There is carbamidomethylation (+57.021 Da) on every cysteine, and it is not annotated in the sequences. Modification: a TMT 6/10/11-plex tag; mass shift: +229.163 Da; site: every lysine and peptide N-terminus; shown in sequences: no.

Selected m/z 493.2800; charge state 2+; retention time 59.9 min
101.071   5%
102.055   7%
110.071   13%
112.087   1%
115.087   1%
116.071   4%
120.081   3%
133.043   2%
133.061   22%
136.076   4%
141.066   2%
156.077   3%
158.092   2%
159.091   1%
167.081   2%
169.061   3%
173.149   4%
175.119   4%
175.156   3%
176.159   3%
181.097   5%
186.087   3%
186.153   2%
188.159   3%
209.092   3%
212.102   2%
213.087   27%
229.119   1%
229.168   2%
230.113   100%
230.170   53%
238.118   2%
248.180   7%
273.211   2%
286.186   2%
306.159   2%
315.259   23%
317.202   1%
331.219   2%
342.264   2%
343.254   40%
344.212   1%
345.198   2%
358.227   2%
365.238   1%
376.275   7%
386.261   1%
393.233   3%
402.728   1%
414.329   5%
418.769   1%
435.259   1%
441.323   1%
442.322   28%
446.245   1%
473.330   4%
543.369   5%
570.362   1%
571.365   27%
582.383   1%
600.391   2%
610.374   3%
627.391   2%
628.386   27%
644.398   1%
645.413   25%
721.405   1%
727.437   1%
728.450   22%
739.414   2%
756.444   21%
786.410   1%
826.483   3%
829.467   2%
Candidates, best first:
1. IVEGQPN - 98%
Modifications: only the fixed ones | Chemical formula: C40[13C]4H73N10[15N]O14 | Calculated monoisotopic mass: 984.5443 Da | Share of listed intensity explained: 74% | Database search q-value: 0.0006 | Source protein: Polymeric immunoglobulin receptor (PIGR, A0A9L0T780) | Order not shown by the fragments: none
What each peak is: 133.061 -> y1; 230.113 -> y2; 343.254 -> b1; 442.322 -> b2; 571.365 -> b3; 628.386 -> b4; 756.444 -> b5; 212.102 -> y2-H2O; 213.087 -> y2-NH3; 610.374 -> b4-H2O; 739.414 -> b5-NH3; 315.259 -> a1; 414.329 -> a2; 543.369 -> a3; 600.391 -> a4; 728.450 -> a5; 158.092 -> internal-GQ-CO; 186.087 -> internal-GQ; 229.119 -> internal-VE; 101.071 -> imm Q; 102.055 -> imm E; 230.170 -> tag ion

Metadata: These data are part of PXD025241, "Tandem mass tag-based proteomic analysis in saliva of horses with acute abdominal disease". Sampled organism(s): Equus caballus. The study asks how the salivary proteome of horses changes with acute abdominal disease, to find possible biomarkers. Saliva from diseased horses and healthy horses was labelled with TMT 6-plex and run in multiplexed sets, each containing a pooled internal standard. Recorded for this sample: material: saliva; mixed conditions: acute abdominal disease and healthy horses with pooled internal standard. Proteins were cut into peptides with trypsin. Mass spectrometer: Q Exactive Plus.